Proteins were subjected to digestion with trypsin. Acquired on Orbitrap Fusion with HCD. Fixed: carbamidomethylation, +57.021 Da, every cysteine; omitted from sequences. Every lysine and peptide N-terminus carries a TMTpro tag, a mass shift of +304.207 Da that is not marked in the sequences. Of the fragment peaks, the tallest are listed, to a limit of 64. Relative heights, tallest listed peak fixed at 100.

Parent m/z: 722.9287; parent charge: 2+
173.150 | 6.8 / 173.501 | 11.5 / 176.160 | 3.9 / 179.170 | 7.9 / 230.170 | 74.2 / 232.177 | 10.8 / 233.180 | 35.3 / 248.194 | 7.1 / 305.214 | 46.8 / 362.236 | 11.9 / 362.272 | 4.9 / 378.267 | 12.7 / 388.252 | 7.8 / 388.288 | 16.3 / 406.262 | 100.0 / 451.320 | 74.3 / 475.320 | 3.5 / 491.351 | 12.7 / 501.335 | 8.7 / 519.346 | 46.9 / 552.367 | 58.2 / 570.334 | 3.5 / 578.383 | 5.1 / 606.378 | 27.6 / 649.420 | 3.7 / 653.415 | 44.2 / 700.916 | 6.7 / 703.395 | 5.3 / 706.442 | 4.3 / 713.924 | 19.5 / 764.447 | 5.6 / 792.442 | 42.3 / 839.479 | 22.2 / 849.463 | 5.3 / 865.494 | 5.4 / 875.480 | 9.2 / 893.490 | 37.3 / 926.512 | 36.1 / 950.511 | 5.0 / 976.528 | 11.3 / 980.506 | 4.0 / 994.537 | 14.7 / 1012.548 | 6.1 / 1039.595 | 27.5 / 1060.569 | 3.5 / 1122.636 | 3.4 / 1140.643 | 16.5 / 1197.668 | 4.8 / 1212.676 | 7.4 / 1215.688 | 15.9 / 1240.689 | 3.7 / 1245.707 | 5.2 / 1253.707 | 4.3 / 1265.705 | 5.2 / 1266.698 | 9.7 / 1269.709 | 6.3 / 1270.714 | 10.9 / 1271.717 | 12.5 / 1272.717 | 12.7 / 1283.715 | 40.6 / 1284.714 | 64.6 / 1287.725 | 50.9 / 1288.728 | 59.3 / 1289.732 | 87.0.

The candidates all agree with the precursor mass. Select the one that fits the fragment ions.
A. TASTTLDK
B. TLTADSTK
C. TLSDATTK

C

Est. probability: 99%
Fragment ions: {"whole tag": 305.21, "a1": 378.27, "b1": 406.26, "y1": 451.32, "a2": 491.35, "b2-H2O": 501.34, "b2": 519.35, "y2": 552.37, "a3": 578.38, "b3": 606.38, "y3": 653.42, "b4-H2O": 703.40, "y4-H2O": 706.44, "prec-H2O^2": 713.92, "a5": 764.45, "b5": 792.44, "y5": 839.48, "a6": 865.49, "b6-H2O": 875.48, "b6": 893.49, "y6": 926.51, "b7-H2O": 976.53, "b7": 994.54, "y7": 1039.60}